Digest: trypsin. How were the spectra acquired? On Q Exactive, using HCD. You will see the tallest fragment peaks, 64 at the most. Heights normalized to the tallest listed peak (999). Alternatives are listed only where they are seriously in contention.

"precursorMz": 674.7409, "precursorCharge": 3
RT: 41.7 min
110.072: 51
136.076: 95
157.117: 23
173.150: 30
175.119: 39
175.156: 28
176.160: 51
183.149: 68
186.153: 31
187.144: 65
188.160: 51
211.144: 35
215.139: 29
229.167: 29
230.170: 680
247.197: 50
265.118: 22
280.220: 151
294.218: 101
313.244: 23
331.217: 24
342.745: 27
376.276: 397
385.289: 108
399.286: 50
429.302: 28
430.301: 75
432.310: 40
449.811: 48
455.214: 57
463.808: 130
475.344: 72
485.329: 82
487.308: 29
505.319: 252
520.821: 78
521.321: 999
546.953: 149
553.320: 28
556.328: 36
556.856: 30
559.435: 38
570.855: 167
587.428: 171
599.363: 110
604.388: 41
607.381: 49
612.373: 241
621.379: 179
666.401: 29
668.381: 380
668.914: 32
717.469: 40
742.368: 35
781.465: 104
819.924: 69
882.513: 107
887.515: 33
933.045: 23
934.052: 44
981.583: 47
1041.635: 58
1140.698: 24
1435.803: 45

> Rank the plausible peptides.
(tmt)-K(tmt)PIEDVTIYEK(tmt)
ID confidence: 99%

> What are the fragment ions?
{"immonium Y": 136.076, "int. PI-CO": 183.149, "int. TI-CO": 187.144, "int. PI": 211.144, "int. TI": 215.139, "intact tag": 230.170, "b1++": 294.218, "b2++": 342.745, "y1+": 376.276, "b3++": 399.286, "int. PIED": 455.214, "b4++": 463.808, "y2-H2O+": 487.308, "y2+": 505.319, "b5++": 521.321, "a1+": 559.435, "b6++": 570.855, "b1+": 587.428, "b7-H2O++": 612.373, "b7++": 621.379, "y3+": 668.381, "b8-H2O++": 668.914, "y4+": 781.465, "y5+": 882.513, "y6+": 981.583, "b5+": 1041.635, "b6+": 1140.698}

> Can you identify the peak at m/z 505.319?
The ion observed at m/z 505.319 is y2+. It represents the last 2 residues (EK), charge 1+.